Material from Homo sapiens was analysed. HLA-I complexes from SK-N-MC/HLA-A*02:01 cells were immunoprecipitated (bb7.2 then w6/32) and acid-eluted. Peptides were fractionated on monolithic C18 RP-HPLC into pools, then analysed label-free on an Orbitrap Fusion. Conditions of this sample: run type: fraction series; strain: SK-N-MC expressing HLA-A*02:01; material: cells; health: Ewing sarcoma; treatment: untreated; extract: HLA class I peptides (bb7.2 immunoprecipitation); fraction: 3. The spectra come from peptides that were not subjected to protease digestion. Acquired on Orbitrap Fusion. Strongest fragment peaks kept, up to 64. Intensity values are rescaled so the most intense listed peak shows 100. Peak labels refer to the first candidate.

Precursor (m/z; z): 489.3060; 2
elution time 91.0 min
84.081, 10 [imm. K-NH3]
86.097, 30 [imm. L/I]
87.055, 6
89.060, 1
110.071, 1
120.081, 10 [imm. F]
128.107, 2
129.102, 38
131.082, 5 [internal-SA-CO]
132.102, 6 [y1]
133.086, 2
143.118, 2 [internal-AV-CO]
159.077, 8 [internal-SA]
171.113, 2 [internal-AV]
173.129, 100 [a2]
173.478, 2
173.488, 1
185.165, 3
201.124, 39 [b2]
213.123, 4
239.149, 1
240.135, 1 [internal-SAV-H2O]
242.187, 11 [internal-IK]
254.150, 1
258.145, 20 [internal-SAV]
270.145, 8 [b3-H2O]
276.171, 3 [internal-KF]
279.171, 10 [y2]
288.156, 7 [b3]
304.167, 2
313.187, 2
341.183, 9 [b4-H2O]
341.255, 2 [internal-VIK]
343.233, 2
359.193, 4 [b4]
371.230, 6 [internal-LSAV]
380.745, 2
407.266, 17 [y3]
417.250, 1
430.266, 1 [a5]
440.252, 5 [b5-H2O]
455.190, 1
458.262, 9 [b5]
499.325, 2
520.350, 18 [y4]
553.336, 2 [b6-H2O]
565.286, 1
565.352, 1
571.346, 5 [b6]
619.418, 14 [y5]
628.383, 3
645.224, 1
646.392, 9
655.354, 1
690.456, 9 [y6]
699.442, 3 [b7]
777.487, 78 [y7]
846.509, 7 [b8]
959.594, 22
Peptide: SLSAVIKFL
Reliability: firm
Intensity explained: 80%
Protein match: DNA mismatch repair protein Msh2 (MSH2, P43246)
Precursor neutral mass: 976.597 Da